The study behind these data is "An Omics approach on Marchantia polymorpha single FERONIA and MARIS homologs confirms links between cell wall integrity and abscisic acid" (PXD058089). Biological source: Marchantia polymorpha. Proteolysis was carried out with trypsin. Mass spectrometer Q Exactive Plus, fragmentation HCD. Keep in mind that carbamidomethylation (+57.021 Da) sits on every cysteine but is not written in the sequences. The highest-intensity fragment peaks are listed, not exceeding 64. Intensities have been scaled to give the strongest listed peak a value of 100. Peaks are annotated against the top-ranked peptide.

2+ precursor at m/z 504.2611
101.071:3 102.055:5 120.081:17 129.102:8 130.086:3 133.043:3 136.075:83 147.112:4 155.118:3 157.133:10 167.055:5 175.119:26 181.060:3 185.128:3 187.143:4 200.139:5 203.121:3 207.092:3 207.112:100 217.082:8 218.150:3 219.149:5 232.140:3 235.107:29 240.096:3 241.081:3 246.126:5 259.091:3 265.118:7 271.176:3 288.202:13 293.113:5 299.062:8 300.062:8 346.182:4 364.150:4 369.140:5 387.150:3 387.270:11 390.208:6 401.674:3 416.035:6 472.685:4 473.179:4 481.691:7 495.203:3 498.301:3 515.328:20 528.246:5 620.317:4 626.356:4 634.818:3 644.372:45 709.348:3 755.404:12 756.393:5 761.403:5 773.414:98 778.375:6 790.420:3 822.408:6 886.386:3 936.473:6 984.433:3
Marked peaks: 175.12 (y1), 288.20 (y2), 387.27 (y3), 515.33 (y4), 644.37 (y5), 773.41 (y6), 936.47 (y7), 235.11 (b2), 364.15 (b3), 271.18 (y2-NH3), 498.30 (y4-NH3), 626.36 (y5-H2O), 755.40 (y6-H2O), 756.39 (y6-NH3), 207.11 (a2), 241.08 (Q[Deamidated]E-H2O internal), 259.09 (Q[Deamidated]E internal), 265.12 (YQ[Deamidated]-CO internal), 293.11 (YQ[Deamidated] internal), 369.14 (Q[Deamidated]EQ-H2O internal), 387.15 (Q[Deamidated]EQ internal), 101.07 (Q immonium), 102.06 (E immonium), 136.08 (Y immonium)
Peptide: AYQ[Deamidated]EQVLR
Reliability: almost certain
Chemical formula: C44H70N12O15; Bonds covered: 7 of 7; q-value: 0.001; Protein's organism: Marchantia polymorpha; Order taken from the database: none